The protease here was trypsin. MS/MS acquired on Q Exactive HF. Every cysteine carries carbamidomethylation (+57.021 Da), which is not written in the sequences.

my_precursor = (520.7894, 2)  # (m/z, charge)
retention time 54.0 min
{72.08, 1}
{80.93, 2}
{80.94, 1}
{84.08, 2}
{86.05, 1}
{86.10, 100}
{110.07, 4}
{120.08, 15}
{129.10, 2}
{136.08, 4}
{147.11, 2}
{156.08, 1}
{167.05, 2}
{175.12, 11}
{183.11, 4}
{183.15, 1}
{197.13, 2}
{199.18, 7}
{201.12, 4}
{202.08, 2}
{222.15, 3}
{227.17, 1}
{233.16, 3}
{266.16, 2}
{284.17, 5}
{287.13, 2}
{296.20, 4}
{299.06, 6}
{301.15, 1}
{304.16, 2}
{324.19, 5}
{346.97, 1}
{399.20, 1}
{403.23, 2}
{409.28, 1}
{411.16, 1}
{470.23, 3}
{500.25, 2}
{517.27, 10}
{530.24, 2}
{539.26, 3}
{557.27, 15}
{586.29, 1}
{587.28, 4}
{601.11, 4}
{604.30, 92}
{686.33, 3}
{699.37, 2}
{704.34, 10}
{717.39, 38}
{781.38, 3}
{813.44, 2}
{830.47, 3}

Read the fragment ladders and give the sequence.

Since the precursor at m/z 520.7894 has charge 2+, its neutral mass is 1039.564 Da.

y ions: C-terminus first, starting mass water plus a proton (19.018):
y1 175.12: +156.10 = R
y2 304.16: +129.04 = E
y3 403.23: +99.07 = V
y4 517.27: +114.04 = N
y5 604.30: +87.03 = S
y6 717.39: +113.09 = L/I
y7 830.47: +113.08 = L/I
Step from the final y ion to the whole peptide (MH+): 210.10 = an unassigned stretch

Reading, N- to C-terminus: <gap 210.10>LLSNVER (unresolved stretches are given as masses). Mass does not tell L from I, so L stands for either.

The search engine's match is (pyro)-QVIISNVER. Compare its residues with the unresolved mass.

210.10 = (pyro)-QV (calculated 210.100)
Calculated mass 1039.566 Da; observed 1039.564 Da.

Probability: 99%
Explained peaks: 86.10 [imm. L/I] | 604.30 [y5] | 717.39 [y6] | 175.12 [y1] | 517.27 [y4] | 199.18 [int II-CO] | 324.19 [b3] | 183.11 [a2] | 201.12 [int IS] | 587.28 [y5-NH3] | 296.20 [a3] | 830.47 [y7] | 500.25 [y4-NH3] | 202.08 [int SN] | 304.16 [y2] | 403.23 [y3] | 287.13 [y2-NH3] | 699.37 [y6-H2O] | 813.44 [y7-NH3] | 586.29 [y5-H2O] | 72.08 [imm. V] | 301.15 [int SNV] | 227.17 [int II]